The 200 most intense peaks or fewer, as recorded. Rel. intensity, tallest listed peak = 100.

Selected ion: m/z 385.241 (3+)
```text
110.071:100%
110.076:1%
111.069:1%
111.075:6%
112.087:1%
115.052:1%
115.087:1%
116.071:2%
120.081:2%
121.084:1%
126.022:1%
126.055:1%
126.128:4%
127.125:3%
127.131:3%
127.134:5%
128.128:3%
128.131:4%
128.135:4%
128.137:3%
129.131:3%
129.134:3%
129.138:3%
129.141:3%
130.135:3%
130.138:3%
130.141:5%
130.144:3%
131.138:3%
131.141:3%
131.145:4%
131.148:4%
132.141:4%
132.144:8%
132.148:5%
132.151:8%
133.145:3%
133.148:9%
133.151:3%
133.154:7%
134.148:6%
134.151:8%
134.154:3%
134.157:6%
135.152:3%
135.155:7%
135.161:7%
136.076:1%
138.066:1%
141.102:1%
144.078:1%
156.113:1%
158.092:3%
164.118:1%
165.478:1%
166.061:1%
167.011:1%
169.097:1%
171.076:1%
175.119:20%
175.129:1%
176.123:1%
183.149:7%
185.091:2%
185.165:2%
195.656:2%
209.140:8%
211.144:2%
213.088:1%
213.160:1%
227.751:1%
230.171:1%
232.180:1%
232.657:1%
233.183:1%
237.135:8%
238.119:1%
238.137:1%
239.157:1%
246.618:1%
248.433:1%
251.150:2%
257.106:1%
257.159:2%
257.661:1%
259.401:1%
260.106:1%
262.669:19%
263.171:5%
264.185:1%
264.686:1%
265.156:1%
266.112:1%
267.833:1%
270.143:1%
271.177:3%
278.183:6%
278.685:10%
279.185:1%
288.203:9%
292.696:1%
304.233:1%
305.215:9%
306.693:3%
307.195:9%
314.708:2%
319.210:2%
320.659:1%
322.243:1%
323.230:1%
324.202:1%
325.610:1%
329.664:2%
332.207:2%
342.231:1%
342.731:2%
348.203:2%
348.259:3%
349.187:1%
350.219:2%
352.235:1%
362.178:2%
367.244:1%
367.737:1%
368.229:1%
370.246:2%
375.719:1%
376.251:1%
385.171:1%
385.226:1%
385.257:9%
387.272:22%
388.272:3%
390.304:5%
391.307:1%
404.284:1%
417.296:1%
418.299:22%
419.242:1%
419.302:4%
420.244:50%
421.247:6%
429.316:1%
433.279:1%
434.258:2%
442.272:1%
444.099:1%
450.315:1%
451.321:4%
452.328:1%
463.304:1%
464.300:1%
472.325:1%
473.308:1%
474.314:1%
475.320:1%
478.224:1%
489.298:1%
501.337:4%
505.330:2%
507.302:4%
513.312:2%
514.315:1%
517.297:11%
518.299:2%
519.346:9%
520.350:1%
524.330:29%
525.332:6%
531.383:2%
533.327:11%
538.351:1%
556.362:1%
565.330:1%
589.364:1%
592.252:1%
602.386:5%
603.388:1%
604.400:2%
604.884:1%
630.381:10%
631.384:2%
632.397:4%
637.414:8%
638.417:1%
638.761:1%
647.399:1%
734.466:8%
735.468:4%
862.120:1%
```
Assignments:
Imm-H	110.071
b1	420.244
y4	524.330
y3	387.272
y1	175.119
y4++	262.669
b2	517.297
b3	630.381
y2	288.203
reporter	133.148
intact tag	305.215
reporter	132.144
reporter	132.151
internal-HV	237.135
y5	637.414
internal-HV-CO	209.140
reporter	134.151
y6	734.466
reporter	133.154
internal-PL-CO	183.149
reporter	135.155
reporter	135.161
reporter	134.157
Imm-H M+1	111.075
reporter	134.148
y4 M+1	525.332
b1 M+1	421.247
reporter	127.134
a3	602.386
y4++ M+1	263.171
reporter	132.148
reporter	130.141
reporter	131.148
reporter	131.145
reporter	132.141
reporter	128.135
reporter	128.131
y4-NH3	507.302
reporter	126.128
y6 M+1	735.468
reporter	130.144
y2-NH3	271.177
reporter	129.141
reporter	128.128
reporter	133.145
reporter	129.134
reporter	128.137
reporter	130.138
reporter	133.151
reporter	127.125
reporter	131.141
y3 M+1	388.272
reporter	127.131
reporter	129.131
reporter	135.152
reporter	134.154
y1-NH3	158.092
reporter	129.138
reporter	131.138
reporter	130.135
internal-LHV	350.219
internal-VL-CO	185.165
b3 M+1	631.384
internal-LH	251.150
internal-PLH	348.203
y5++	319.210
b2 M+1	518.299
internal-PL	211.144
y3-NH3	370.246
internal-VL	213.160
y6++	367.737
y5 M+1	638.417
a2	489.298
a3 M+1	603.388
internal-LHVL	463.304
Imm-R-NH3	112.087
y1 M+1	176.123
internal-HV M+1	238.137
Leading candidate: [+304.2071]-DPLHVLR
Conf.: 99%
Modifications: a TMTpro tag on the N-terminus; Elemental formula: C46[13C]7H89N13[15N]2O13; Explained intensity: 72%; Cleavages seen: 6 of 6; Protein match: Extracellular matrix organizing protein FRAS1 (FRAS1, Q86XX4); Taxon: Homo sapiens; Precursor neutral mass: 1152.701 Da; Order not shown by the fragments: none

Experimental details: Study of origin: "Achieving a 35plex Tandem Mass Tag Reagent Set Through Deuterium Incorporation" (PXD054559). The sample originates from Homo sapiens. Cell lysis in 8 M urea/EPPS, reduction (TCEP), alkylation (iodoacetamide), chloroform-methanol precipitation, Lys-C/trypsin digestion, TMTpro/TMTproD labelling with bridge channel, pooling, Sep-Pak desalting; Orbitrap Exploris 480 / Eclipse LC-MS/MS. Conditions of this sample: material: cells. Protease for the digest: trypsin. Tandem mass spectra were obtained by HCD.